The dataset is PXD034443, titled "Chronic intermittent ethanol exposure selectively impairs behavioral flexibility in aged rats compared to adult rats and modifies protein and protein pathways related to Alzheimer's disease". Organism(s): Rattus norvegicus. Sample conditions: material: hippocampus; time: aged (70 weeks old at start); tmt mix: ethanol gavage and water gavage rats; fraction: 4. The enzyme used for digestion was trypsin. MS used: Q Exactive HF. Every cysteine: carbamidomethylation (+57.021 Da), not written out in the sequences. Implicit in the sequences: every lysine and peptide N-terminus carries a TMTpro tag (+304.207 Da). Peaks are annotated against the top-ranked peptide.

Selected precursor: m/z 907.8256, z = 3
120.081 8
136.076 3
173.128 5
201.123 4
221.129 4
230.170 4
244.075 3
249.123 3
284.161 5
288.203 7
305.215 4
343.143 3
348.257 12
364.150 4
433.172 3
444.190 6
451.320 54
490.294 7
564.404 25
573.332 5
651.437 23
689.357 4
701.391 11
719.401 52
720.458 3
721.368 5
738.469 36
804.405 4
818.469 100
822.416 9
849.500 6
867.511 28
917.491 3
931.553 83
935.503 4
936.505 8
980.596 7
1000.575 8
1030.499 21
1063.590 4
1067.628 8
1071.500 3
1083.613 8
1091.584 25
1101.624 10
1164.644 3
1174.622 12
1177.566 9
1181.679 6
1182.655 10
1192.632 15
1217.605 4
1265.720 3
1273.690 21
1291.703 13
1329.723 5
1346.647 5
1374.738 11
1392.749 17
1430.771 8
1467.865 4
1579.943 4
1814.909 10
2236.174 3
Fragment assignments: 451.320 is y1, 564.404 is y2, 651.437 is y3, 738.469 is y4, 867.511 is y5, 980.596 is y6, 1067.628 is y7, 1182.655 is y8, 1329.723 is y9, 1430.771 is y10, 490.294 is b2, 719.401 is b4, 818.469 is b5, 931.553 is b6, 1091.584 is b7, 1192.632 is b8, 1291.703 is b9, 1392.749 is b10, 720.458 is y4-H2O, 849.500 is y5-H2O, 1164.644 is y8-H2O, 573.332 is b3-H2O, 701.391 is b4-H2O, 1174.622 is b8-H2O, 1273.690 is b9-H2O, 1374.738 is b10-H2O, 1063.590 is a7, 173.128 is int TV-CO, 201.123 is int TV, 221.129 is int TF-CO, 249.123 is int TF, 364.150 is int TFD, 120.081 is Imm-F, 305.215 is tag ion
Proposed sequence: GQTQVLCTVTFDSLESSIK (very strong, 99%)
Calculated mass: 2720.4552 Da
Explained intensity: 78%
Protein match: Polyribonucleotide nucleotidyltransferase 1, mitochondrial (Pnpt1, G3V6G7)
Order not shown by the fragments: G1-Q2, T3-Q4